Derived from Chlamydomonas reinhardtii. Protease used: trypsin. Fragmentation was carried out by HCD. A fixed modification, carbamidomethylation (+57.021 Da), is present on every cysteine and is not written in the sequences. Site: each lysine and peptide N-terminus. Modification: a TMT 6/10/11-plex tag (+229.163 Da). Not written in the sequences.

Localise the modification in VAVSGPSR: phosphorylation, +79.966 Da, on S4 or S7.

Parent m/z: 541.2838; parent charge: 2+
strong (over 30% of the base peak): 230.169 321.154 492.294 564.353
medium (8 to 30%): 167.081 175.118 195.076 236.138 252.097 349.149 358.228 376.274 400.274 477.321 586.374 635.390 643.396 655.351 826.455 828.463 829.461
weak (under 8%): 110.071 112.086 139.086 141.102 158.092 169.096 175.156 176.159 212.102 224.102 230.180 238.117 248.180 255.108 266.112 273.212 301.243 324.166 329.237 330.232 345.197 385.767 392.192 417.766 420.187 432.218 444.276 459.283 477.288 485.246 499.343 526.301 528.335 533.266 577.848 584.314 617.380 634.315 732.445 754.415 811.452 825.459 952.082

On the basis of b(4) at 586.374 and b(5) at 643.396, the site that fits is S7, not S4. The modification is on S7: VAVSGPS(ph)R.

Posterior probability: 0.99
Fragment assignments: immonium R-NH3 (112.086), y(1)-NH3 (158.092), y(1) (175.118), tag ion (230.169), a(1) (301.243), b(1) (329.237), b(2) (400.274), y(5)-H3PO4 (485.246), precursor-H3PO4^2 (492.294), b(3) (499.343), y(6)-H3PO4 (584.314), b(4) (586.374), b(5) (643.396), y(7)-H3PO4 (655.351)